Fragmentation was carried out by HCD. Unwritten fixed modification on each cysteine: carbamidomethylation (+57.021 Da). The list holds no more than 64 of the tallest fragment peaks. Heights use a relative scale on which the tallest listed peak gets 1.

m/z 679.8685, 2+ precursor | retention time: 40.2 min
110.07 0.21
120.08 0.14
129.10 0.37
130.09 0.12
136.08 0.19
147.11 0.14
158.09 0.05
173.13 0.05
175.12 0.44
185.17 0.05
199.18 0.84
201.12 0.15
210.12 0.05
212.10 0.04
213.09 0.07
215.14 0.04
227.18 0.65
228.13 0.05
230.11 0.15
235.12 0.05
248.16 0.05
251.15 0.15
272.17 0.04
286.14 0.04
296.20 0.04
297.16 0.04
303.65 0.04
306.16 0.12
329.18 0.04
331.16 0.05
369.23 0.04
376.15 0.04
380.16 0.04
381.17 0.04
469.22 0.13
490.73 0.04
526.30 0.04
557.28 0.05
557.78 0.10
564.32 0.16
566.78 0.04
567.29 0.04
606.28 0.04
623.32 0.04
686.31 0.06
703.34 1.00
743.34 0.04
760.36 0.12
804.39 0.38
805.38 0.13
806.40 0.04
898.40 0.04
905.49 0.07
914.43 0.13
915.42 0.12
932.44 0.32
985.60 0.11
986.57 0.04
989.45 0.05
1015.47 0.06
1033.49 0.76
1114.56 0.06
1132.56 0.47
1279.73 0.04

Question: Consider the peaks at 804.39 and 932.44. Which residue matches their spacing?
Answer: Peak-to-peak difference 128.05; matches glutamine (Q), residue mass 128.06.

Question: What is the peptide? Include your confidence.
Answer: LIVTQTPHYMR
Match confidence: 99%
Also possible: -

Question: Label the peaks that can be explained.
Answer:
| m/z | ion |
|---|---|
| 175.12 | y1 |
| 306.16 | y2 |
| 469.22 | y3 |
| 606.28 | y4 |
| 703.34 | y5 |
| 804.39 | y6 |
| 932.44 | y7 |
| 1033.49 | y8 |
| 1132.56 | y9 |
| 566.78 | y9 2+ |
| 623.32 | y10 2+ |
| 227.18 | b2 |
| 158.09 | y1-NH3 |
| 686.31 | y5-NH3 |
| 914.43 | y7-H2O |
| 915.42 | y7-NH3 |
| 1015.47 | y8-H2O |
| 1114.56 | y9-H2O |
| 557.78 | y9-H2O 2+ |
| 199.18 | a2 |
| 173.13 | internal-VT-CO |
| 201.12 | internal-VT |
| 212.10 | internal-TQ-H2O |
| 230.11 | internal-TQ |
| 235.12 | internal-PH |
| 329.18 | internal-VTQ |
| 331.16 | internal-TQT |
| 110.07 | Imm-H |
| 136.08 | Imm-Y |